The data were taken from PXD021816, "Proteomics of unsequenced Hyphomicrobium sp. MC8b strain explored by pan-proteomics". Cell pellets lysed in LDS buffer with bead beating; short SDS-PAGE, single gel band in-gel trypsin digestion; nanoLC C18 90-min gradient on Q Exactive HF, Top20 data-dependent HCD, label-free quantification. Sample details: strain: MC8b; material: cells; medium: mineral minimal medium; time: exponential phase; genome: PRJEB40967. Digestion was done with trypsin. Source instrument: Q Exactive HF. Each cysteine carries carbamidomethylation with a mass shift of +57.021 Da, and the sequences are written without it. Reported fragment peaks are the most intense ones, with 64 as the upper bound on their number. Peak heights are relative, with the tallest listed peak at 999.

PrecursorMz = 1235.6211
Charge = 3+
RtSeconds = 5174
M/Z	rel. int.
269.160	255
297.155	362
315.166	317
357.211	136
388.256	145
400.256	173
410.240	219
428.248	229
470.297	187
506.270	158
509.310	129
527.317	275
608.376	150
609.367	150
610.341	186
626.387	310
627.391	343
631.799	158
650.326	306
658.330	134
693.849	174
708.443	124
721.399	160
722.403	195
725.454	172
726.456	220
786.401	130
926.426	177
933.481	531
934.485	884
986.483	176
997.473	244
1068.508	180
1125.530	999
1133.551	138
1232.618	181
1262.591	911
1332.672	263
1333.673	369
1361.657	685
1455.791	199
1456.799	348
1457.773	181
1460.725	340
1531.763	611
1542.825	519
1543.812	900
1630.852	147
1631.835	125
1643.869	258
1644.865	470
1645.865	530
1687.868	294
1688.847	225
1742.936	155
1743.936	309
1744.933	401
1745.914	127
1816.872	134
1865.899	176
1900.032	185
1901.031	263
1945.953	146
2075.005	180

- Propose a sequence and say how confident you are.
  - SGVKIADDEAFVTALLEEEGVAVVHGAAFEGSPSFR (confidence 99%)

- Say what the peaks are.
  y5++ at 297.155, int. KIAD at 428.248, y4 at 506.270, y12++ at 631.799, y6 at 650.326, b13-H2O++ at 658.330, b14-H2O++ at 693.849, b8 at 786.401, y8 at 926.426, b10 at 986.483, y9 at 997.473, y10 at 1068.508, y11 at 1125.530, b11 at 1133.551, b12 at 1232.618, y12 at 1262.591, b13 at 1333.673, y13 at 1361.657, y14 at 1460.725, y15 at 1531.763, b16 at 1630.852, y17 at 1687.868, y18 at 1816.872, y19 at 1945.953, b20 at 2075.005

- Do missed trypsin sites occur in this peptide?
  1, C-terminal to K4.

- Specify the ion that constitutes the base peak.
  For m/z 1125.530, the assignment is y11: the last 11 residues (GAAFEGSPSFR), charge 1+.

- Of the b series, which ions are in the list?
  b8, b10, b11, b12, b13, b16 and b20.

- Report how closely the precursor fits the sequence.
  The calculated m/z equals 1235.6196; accordingly, the error equals +1.2 ppm.